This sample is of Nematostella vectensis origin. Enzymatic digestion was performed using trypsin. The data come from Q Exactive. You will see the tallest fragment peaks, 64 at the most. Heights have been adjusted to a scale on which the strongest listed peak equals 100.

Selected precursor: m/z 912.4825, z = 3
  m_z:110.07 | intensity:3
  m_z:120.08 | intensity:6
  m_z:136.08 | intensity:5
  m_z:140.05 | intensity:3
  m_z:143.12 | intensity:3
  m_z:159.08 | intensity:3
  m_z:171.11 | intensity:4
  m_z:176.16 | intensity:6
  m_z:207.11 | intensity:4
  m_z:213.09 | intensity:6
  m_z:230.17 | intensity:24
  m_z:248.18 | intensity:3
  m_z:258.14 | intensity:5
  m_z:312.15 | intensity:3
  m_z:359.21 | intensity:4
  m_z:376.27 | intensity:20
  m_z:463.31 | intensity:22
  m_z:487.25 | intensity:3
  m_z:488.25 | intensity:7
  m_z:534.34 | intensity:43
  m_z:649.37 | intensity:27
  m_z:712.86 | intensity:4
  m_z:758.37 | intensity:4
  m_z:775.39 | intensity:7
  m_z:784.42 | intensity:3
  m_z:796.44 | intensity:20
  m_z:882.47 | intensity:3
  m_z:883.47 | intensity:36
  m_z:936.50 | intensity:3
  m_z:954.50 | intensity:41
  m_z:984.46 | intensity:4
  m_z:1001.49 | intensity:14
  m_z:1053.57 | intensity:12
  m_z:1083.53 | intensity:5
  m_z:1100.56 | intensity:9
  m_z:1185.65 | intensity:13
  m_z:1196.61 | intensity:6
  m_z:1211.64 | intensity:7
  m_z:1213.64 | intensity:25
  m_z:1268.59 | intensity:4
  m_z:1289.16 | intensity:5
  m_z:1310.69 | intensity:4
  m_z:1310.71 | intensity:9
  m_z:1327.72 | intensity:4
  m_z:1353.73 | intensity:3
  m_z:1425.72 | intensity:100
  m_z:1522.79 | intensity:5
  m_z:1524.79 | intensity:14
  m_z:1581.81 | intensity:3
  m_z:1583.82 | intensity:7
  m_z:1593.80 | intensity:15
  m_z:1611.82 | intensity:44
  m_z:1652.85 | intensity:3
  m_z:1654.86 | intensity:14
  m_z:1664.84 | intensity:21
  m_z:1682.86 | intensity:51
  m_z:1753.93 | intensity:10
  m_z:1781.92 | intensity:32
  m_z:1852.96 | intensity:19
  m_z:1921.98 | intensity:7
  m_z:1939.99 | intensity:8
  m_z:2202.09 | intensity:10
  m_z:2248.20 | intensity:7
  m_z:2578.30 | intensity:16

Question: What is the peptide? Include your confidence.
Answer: [TMT6plex]-EEMRPEVLPDVSAVASFDASK[TMT6plex] (0.99)

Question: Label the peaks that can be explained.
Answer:
ion	m/z
b10	1425.72
b13	1682.86
b12	1611.82
y3	534.34
y7	954.50
y6	883.47
b14	1781.92
y4	649.37
b8	1213.64
whole tag	230.17
y2	463.31
b13-H2O	1664.84
y5	796.44
y1	376.27
b15	1852.96
b12-H2O	1593.80
a13	1654.86
b11	1524.79
b6	1001.49
a8	1185.65
y8	1053.57
a14	1753.93
b18	2202.09
y11	1310.71
b7	1100.56
b16	1939.99
b2	488.25
b4	775.39
a12	1583.82
b16-H2O	1921.98
y10	1211.64
immonium F	120.08
internal-PD	213.09
b8-NH3	1196.61
b7-NH3	1083.53
y13	1522.79
internal-VSA	258.14
b6-NH3	984.46
b9	1310.69
b4-NH3	758.37
b1	359.21
internal-AV	171.11
internal-PDV	312.15
internal-SA	159.08
y7-H2O	936.50
internal-AV-CO	143.12

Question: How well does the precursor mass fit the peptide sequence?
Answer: The m/z calculates to 912.4824, so the error is +0.1 ppm.